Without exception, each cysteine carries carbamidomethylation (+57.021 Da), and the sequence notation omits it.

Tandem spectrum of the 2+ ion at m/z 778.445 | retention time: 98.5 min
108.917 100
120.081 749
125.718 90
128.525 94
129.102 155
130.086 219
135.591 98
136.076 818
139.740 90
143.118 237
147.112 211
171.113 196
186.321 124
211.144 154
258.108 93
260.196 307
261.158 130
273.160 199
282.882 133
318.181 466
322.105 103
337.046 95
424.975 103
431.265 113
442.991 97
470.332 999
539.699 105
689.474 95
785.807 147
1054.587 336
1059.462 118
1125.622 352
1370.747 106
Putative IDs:
  AVFLAEQNNVPILK: high
Chemical formula: C72H118N18O20
Calculated monoisotopic mass: 1554.8770 Da
Matched intensity: 63%
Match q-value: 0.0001
Protein: Sodium/potassium-transporting ATPase subunit alpha (ATP1A1, A0A671YXF5)
Position in protein: 430-443
Species: Sparus aurata
Ion assignments:
ion	m/z
y4	470.332
F immonium	120.081
b3	318.181
y10	1125.622
y9	1054.587
y2	260.196
a2	143.118
y1-NH3	130.086
y1	147.112
b2	171.113
y1-H2O	129.102
internal PI	211.144
internal FL	261.158
b4	431.265
internal EQ	258.108

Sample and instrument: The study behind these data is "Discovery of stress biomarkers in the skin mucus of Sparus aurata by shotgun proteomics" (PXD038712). The sample comes from Sparus aurata. Conditions of this sample: material: skin mucus; treatment: hypoxia. The digestion used trypsin. Source instrument: Q Exactive.